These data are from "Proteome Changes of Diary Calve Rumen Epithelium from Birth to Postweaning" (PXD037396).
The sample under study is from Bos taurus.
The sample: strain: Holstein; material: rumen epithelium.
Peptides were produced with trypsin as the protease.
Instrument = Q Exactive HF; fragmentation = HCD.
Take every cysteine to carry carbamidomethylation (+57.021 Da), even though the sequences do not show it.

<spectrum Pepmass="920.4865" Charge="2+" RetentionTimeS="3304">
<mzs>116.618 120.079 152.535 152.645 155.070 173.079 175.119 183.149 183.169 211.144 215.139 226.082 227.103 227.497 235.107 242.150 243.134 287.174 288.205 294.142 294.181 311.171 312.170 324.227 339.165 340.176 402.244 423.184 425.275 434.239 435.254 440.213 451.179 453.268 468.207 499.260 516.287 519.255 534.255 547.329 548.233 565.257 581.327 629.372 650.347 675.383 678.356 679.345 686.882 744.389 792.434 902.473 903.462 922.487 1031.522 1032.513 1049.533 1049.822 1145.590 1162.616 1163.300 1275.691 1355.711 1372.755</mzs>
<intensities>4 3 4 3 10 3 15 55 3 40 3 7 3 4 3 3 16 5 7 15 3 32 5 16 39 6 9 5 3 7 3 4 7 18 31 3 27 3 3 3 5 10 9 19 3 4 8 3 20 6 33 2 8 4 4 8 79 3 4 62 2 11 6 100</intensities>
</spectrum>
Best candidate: [Gln->pyro-Glu]-QNLEPLLEQYINNLR
Reliability: confident
Molecular formula: C82H130N22O26
Theoretical neutral mass: 1838.9527 Da
Bonds covered: 12 of 14
Protein's organism: Bos taurus
Neutral mass: 1838.958 Da
What each peak is: y1 at 175.119 | int. PL-CO at 183.149 | int. PL at 211.144 | int. LE-CO at 215.139 | b2 at 226.082 | int. EP at 227.103 | int. LE at 243.134 | y2 at 288.205 | a3 at 311.171 | int. PLL at 324.227 | b3 at 339.165 | y3 at 402.244 | a4 at 440.213 | b4-NH3 at 451.179 | int. LEPL at 453.268 | b4 at 468.207 | y4-NH3 at 499.260 | y4 at 516.287 | int. QYIN at 519.255 | int. LEQY at 534.255 | b5-NH3 at 548.233 | b5 at 565.257 | int. PLLEQ at 581.327 | y5 at 629.372 | y11++ at 686.882 | int. PLLEQY at 744.389 | y6 at 792.434 | y8-NH3 at 1032.513 | y8 at 1049.533 | y9-NH3 at 1145.590 | y9 at 1162.616 | y10 at 1275.691 | y11 at 1372.755